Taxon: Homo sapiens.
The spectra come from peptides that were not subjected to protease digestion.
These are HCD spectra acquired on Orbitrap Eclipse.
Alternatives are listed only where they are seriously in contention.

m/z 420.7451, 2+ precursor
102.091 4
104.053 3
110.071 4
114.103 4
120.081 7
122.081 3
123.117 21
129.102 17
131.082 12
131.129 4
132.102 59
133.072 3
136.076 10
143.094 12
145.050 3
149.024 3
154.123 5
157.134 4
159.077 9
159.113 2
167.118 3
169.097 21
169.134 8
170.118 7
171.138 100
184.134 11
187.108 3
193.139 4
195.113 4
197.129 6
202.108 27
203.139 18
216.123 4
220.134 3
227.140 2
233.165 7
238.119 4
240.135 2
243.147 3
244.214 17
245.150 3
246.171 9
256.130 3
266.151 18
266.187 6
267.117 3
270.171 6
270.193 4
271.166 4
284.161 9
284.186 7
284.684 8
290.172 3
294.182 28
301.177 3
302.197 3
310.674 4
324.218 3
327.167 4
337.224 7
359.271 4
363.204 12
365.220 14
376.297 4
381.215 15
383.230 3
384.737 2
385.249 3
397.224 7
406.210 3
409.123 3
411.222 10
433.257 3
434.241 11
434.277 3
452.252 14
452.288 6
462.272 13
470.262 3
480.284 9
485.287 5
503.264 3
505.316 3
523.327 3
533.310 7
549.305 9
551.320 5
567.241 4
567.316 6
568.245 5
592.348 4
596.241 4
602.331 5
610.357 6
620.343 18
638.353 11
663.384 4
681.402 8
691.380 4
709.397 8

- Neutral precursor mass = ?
  From (m/z − 1.00728) × 2 we get 839.476 Da.

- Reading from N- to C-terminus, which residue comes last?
  Leucine or isoleucine, L/I.

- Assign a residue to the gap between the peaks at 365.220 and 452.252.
  It works out to 87.032, which fits serine (S) (residue mass 87.032).

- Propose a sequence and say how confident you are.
  APPVSVSAL 0.95

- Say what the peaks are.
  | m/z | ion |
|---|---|
| 132.102 | y_1+ |
| 294.182 | PPV internal |
| 169.097 | b_2+ |
| 203.139 | y_2+ |
| 266.151 | b_3+ |
| 620.343 | b_7-H2O+ |
| 381.215 | PPVS internal |
| 365.220 | b_4+ |
| 452.252 | b_5+ |
| 638.353 | b_7+ |
| 434.241 | b_5-H2O+ |
| 480.284 | PPVSV internal |
| 284.161 | PVS internal |
| 709.397 | b_8+ |
| 533.310 | b_6-H2O+ |
| 337.224 | a_4+ |
| 567.316 | PPVSVS internal |
| 610.357 | a_7+ |
| 551.320 | b_6+ |
| 691.380 | b_8-H2O+ |
| 290.172 | y_3+ |
| 523.327 | a_6+ |
| 470.262 | PVSVS internal |
| 383.230 | PVSV internal |

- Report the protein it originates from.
  Run domain Beclin-1-interacting and cysteine-rich domain-containing protein (RUBCN, Q92622), residues 275 to 283.

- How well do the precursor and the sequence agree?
  Since the calculated m/z is 420.7449, the error works out to +0.4 ppm.

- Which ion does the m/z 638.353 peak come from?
  m/z: 638.353 | Ion: b_7+ | Description: the first 7 residues (APPVSVS), charge 1+

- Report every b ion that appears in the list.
  b2, b3, b4, b5, b6, b7 and b8.